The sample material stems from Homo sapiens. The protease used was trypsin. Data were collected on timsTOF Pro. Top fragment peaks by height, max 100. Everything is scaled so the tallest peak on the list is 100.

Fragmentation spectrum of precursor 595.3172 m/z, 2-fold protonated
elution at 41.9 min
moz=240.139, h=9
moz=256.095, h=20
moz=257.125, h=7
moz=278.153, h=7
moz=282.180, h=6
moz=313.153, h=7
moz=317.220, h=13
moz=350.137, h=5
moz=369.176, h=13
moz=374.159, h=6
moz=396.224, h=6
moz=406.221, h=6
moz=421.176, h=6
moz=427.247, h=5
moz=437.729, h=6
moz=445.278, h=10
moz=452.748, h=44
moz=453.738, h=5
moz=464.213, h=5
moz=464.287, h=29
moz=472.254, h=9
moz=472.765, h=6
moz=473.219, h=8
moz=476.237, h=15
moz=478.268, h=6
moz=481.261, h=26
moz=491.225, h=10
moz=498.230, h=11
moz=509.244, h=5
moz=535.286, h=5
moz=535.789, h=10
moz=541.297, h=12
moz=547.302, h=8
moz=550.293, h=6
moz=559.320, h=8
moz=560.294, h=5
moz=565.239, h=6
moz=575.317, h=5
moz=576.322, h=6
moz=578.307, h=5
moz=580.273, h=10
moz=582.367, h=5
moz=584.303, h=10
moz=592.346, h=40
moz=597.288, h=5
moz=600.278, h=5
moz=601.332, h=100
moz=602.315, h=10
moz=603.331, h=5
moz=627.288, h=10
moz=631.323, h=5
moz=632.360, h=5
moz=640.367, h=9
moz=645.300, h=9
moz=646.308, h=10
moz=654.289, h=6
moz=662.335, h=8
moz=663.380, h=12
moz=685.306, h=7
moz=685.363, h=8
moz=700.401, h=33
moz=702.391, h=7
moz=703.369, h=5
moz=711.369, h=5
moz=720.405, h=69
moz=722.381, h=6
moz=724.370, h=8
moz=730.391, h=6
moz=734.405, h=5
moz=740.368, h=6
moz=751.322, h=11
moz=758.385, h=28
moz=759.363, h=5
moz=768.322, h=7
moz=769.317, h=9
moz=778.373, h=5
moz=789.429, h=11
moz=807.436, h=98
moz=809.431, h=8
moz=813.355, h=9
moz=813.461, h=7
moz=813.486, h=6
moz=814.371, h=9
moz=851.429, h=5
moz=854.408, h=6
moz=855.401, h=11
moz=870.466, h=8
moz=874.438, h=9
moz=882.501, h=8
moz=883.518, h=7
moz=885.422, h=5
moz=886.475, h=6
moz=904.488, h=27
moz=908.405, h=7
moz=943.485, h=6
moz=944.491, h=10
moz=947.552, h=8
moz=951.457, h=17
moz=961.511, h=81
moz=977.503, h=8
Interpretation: EVGPSGAQFLGK
Estimated probability: 99%
Modifications: none
Calculated mass: 1188.6139 Da
Precursor mass error: +5.0 ppm
Share of listed intensity explained: 41%
Backbone bonds with an ion: 8 of 11
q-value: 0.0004
Order not shown by the fragments: E1-V2, L10-K12
Fragment assignments:
317.220 → y3 +LGK
464.287 → y4 +F
592.346 → y5 +Q
663.380 → y6 +A
720.405 → y7 +G
807.436 → y8 +S
904.488 → y9 +P
452.748 → y9++
961.511 → y10 +G
481.261 → y10++
575.317 → y5-NH3
789.429 → y8-H2O
886.475 → y9-H2O
944.491 → y10-NH3
472.254 → y10-H2O++
580.273 → b7-H2O
855.401 → b9-H2O
257.125 → internal GAQ
313.153 → internal PSGA